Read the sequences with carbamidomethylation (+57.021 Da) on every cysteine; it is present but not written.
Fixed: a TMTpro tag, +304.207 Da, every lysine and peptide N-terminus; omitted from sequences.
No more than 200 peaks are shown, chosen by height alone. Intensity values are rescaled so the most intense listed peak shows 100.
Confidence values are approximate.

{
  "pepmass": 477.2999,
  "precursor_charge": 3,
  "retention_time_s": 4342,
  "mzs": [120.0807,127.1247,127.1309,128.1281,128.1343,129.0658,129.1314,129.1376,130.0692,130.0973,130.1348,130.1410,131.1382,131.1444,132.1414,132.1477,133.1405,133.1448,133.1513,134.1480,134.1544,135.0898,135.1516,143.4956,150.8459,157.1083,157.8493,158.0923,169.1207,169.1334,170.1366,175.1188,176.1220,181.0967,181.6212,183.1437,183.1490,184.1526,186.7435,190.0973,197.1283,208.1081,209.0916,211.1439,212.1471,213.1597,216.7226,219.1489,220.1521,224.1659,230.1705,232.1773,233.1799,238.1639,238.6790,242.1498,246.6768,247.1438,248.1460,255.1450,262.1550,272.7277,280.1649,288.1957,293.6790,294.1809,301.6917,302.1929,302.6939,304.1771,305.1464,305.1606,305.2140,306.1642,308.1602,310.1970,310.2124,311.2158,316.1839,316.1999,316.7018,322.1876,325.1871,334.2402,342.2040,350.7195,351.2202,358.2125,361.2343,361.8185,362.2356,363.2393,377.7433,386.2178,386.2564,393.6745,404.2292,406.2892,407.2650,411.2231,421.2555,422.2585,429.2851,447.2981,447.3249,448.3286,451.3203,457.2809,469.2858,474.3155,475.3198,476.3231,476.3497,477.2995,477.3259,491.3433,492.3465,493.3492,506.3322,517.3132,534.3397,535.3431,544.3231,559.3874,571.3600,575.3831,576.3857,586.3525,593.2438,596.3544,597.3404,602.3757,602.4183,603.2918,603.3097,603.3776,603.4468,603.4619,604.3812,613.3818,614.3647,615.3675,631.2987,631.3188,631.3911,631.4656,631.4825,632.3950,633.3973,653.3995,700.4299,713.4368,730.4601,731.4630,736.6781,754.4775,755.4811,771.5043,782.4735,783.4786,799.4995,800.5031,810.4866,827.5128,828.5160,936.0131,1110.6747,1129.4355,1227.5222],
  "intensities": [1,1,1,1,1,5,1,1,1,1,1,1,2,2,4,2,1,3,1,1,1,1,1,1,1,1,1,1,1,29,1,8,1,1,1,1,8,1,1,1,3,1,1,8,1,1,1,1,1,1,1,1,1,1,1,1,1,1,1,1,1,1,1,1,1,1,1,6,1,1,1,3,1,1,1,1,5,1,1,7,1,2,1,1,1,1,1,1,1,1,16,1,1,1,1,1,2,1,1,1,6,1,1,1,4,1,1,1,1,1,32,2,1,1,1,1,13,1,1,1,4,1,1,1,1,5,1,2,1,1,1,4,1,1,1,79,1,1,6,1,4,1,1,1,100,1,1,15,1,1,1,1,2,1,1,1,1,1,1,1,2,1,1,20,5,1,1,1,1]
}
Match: GLQPVPIVFR
P(correct): 0.99
Mods: only the fixed ones | Chemical formula: C62[13C]7H113N15[15N]2O15 | Calculated mass: 1428.8778 Da | Precursor error: +0.1 ppm | Explained intensity: 88% | Backbone bonds with an ion: 9 of 9 | From protein: Pyruvate dehydrogenase E1 component subunit beta, mitochondrial (Pdhb, Q9D051) | Protein positions: 136-145 | Organism: Mus musculus
Fragment annotation:
- 120.08: imm F
- 127.12: reporter ion
- 127.13: reporter ion
- 128.13: reporter ion
- 128.13: reporter ion
- 129.13: reporter ion
- 129.14: reporter ion
- 130.13: reporter ion
- 130.14: reporter ion
- 131.14: reporter ion
- 131.14: reporter ion
- 132.14: reporter ion
- 132.15: reporter ion
- 133.14: reporter ion
- 133.14: reporter ion
- 133.15: reporter ion
- 134.15: reporter ion
- 134.15: reporter ion
- 135.15: reporter ion
- 157.11: y1-H2O+
- 158.09: y1-NH3+
- 169.13: int. PV-CO
- 170.14: int. PV-CO isotope
- 175.12: y1+
- 176.12: y1+ isotope
- 183.15: int. PI-CO
- 184.15: int. PI-CO isotope
- 197.13: int. PV
- 211.14: int. PI
- 212.15: int. PI isotope
- 213.16: int. IV
- 219.15: int. VF-CO
- 220.15: int. VF-CO isotope
- 242.15: int. LQ
- 247.14: int. VF
- 248.15: int. VF isotope
- 294.18: int. PVP
- 304.18: y2-H2O+
- 305.16: y2-NH3+
- 305.21: tag ion
- 306.16: y2-NH3+ isotope
- 310.21: int. VPI
- 311.22: int. VPI isotope
- 316.20: y5++
- 316.70: y5++ isotope
- 322.19: y2+
- 325.19: int. QPV
- 334.24: a1+
- 362.24: b1+
- 363.24: b1+ isotope
- 404.23: y3-NH3+
- 407.27: int. PVPI
- 421.26: y3+
- 422.26: y3+ isotope
- 447.32: a2+
- 448.33: a2+ isotope
- 457.28: int. PIVF
- 475.32: b2+
- 476.32: b2+ isotope
- 477.30: precursor+++
- 477.33: b2+ 2nd isotope
- 506.33: int. PVPIV
- 517.31: y4-NH3+
- 534.34: y4+
- 535.34: y4+ isotope
- 575.38: a3+
- 576.39: a3+ isotope
- 586.35: b3-NH3+
- 603.38: b3+
- 604.38: b3+ isotope
- 614.36: y5-NH3+
- 615.37: y5-NH3+ isotope
- 631.39: y5+
- 632.40: y5+ isotope
- 633.40: y5+ 2nd isotope
- 653.40: int. PVPIVF
- 700.43: b4+
- 713.44: y6-NH3+
- 730.46: y6+
- 731.46: y6+ isotope
- 771.50: a5+
- 782.47: b5-NH3+
- 783.48: b5-NH3+ isotope
- 799.50: b5+
- 800.50: b5+ isotope
- 810.49: y7-NH3+
- 827.51: y7+
- 828.52: y7+ isotope

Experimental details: Source species: Mus musculus. Experimental condition: extract: streptavidin-enriched biotinylated proteins; fraction: fraction 11. Digestion: trypsin. The peptide ions were fragmented by HCD.